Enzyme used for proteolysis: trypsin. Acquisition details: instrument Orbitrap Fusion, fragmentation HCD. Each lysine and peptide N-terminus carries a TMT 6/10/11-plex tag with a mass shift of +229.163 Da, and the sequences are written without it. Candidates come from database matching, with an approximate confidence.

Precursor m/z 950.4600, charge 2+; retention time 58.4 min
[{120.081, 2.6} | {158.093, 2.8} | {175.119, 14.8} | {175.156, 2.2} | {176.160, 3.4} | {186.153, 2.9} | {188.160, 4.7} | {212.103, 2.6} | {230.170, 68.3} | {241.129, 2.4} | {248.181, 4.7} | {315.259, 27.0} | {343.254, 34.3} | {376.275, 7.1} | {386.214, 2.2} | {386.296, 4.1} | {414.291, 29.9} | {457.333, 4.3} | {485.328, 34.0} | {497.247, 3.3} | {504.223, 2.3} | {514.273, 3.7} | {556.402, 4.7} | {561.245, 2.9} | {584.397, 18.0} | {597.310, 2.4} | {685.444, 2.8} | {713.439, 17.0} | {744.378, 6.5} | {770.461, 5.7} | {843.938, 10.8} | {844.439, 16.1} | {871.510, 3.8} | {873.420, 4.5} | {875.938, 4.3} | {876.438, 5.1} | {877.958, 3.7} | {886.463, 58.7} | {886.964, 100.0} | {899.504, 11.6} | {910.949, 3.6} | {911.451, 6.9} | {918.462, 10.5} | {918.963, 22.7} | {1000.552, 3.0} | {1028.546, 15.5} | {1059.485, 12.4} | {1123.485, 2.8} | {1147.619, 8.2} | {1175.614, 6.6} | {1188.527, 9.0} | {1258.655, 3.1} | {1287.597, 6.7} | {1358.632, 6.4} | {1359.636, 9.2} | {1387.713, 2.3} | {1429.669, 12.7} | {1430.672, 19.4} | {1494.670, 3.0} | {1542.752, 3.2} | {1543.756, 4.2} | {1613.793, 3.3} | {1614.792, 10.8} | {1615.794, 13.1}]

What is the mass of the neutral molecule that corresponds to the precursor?
Evaluating 2 × (m/z − 1.00728) gives 1898.905 Da.

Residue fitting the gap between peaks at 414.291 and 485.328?
Observed 71.037, residue mass 71.037, matched to alanine (A).

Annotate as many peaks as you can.
y1 +R 175.119; b1 +I 343.254; b2 +A 414.291; b3 +A 485.328; b4 +V 584.397; b5 +E 713.439; b6 +G 770.461; b7 +E 899.504; b8 +E 1028.546; b9 +F 1175.614; y1-NH3 158.093; y3-CH4SO 386.214; y4-CH4SO 514.273; y4-NH3 561.245; y9-CH4SO 1123.485; b10-CH4SO 1258.655; a1 315.259; a2 386.296; a3 457.333; a4 556.402; a5 685.444; a7 871.510; a8 1000.552; a9 1147.619; p-CH4SO++ 918.462; imm. F 120.081; cleaved tag 230.170; p-CH4SO++ isotope 918.963

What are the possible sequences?
- IAAVEGEEFM[+15.9949]QQM[+15.9949]R (0.99)

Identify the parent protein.
Stretchin-Mlck, isoform R (Strn-Mlck, A1ZA73), residues 416 to 429.

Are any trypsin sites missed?
No missed cleavages.

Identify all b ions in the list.
b1, b2, b3, b4, b5, b6, b7, b8 and b9.